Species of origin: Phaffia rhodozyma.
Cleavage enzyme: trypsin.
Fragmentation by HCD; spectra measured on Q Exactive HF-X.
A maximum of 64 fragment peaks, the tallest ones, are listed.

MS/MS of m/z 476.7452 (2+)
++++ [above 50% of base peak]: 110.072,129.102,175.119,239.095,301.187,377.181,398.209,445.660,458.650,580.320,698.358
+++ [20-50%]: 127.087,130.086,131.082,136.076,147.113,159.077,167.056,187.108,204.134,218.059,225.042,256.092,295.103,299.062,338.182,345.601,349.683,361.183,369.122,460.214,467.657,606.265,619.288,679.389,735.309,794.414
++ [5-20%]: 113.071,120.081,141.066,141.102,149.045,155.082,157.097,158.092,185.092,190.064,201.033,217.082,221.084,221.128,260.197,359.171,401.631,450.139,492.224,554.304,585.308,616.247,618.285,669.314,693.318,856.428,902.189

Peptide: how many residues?
7 amino acid residues.

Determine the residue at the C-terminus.
Arginine (R).

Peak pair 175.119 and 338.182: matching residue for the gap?
Between the peaks lies a gap of 163.063, matching tyrosine (Y), for which the residue mass is 163.063.

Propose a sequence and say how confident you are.
GTDVK[+114.0429]YR
Assignment confidence: 99%
Could also be: nothing close

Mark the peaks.
131.082 [a2]; 136.076 [Imm-Y]; 141.066 [b2-H2O]; 158.092 [y1-NH3]; 159.077 [b2]; 175.119 [y1]; 256.092 [b3-H2O]; 338.182 [y2]; 580.320 [y3]; 679.389 [y4]; 794.414 [y5]

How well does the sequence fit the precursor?
The calculated m/z equals 476.7460; accordingly, the error equals -1.6 ppm.